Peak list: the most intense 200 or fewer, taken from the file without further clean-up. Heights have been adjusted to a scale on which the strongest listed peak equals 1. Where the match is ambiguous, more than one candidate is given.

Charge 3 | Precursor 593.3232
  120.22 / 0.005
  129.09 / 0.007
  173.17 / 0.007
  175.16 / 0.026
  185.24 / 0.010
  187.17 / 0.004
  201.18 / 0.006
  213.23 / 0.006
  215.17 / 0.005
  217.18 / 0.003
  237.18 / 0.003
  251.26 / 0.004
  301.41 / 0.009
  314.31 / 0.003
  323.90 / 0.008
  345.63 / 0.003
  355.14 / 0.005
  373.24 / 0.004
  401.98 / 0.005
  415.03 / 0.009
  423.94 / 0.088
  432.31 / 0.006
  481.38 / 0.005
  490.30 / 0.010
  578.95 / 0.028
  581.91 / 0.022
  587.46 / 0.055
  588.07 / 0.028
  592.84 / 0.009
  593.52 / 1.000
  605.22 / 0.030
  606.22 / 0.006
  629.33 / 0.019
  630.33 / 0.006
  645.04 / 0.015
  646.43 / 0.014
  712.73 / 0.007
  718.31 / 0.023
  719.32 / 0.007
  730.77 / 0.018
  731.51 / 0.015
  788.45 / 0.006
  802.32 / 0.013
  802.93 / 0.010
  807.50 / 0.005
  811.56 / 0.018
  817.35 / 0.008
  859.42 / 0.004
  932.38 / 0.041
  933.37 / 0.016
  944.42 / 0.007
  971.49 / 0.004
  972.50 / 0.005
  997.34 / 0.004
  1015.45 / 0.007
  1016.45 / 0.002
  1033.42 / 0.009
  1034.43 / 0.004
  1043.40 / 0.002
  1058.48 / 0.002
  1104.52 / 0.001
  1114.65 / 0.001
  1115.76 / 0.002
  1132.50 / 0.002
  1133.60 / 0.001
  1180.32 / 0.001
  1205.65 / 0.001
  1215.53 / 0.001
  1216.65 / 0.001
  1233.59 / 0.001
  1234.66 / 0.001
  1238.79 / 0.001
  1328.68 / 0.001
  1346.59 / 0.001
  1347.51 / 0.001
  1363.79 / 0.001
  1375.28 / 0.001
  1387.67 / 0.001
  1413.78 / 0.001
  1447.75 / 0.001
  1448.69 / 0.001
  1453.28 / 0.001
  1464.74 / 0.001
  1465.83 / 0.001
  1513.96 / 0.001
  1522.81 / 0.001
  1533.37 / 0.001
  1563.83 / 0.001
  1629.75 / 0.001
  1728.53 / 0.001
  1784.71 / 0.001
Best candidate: (+42.01)-FKGDDIVDTVTLTRR
Certainty: very likely
Modified residues: acetylation on the N-terminus; Error: +6.0 ppm; Bond coverage: 12 of 14; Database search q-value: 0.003; Measured neutral mass: 1776.948 Da; Order not fixed by the main ion series: F1-K2, G3-D4
What each peak is:
175.16	y1
432.31	y3
646.43	y5
323.90	y5++
373.24	y6++
423.94	y7++
481.38	y8++
645.04	y11++
730.77	y13++
490.30	b4
605.22	b5
718.31	b6
817.35	b7
932.38	b8
1033.42	b9
1132.50	b10
1233.59	b11
1447.75	b13
802.32	b14++
314.31	y2-NH3
629.33	y5-NH3
944.42	y8-NH3
1015.45	b9-H2O
120.22	immonium F
606.22	b5 iso1
630.33	y5-NH3 iso1
719.32	b6 iso1
933.37	b8 iso1
1016.45	b9-H2O iso1
1034.43	b9 iso1
1133.60	b10 iso1
1234.66	b11 iso1
1448.69	b13 iso1

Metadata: For digestion, trypsin was used. Acquisition details: instrument Orbitrap Fusion, fragmentation HCD. Low-resolution MS/MS; allow 0.5 m/z on fragment masses.